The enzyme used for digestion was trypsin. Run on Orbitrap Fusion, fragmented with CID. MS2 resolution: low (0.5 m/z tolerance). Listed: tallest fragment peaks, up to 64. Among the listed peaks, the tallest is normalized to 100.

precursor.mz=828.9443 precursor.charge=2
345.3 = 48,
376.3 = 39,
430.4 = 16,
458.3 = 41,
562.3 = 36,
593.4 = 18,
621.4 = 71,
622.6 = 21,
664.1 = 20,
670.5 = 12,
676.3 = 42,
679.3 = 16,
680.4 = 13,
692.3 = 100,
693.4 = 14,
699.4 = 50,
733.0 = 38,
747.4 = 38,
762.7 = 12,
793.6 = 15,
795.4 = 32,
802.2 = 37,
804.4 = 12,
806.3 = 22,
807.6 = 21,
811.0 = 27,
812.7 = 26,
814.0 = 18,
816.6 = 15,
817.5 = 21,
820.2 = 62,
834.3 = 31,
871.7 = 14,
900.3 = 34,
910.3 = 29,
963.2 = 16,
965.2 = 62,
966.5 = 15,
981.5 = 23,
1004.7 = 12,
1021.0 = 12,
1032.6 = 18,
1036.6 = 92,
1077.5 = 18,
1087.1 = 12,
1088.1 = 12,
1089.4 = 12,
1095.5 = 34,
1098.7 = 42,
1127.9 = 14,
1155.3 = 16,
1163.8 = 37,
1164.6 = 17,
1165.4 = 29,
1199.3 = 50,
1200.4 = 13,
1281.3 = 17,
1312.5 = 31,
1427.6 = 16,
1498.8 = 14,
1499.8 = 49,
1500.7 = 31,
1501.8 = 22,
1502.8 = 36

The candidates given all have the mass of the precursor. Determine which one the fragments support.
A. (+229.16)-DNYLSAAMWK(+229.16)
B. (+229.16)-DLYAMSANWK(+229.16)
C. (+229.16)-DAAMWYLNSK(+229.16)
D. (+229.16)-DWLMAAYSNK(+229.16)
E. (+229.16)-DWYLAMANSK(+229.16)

Choose B, (+229.16)-DLYAMSANWK(+229.16). Counting the matched b and y ions gives 8 for A, 17 for B, 6 for C, 5 for D and 6 for E.

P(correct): 0.99
Ion assignments: 345.3 (b1), 376.3 (y1), 430.4 (a2), 458.3 (b2), 562.3 (y2), 593.4 (a3), 621.4 (b3), 622.6 (b3 iso1), 676.3 (y3), 692.3 (b4), 693.4 (b4 iso1), 747.4 (y4), 820.2 (p-H2O++), 834.3 (y5), 910.3 (b6), 965.2 (y6), 981.5 (b7), 1036.6 (y7), 1077.5 (b8-H2O), 1095.5 (b8), 1199.3 (y8), 1200.4 (y8 iso1), 1312.5 (y9)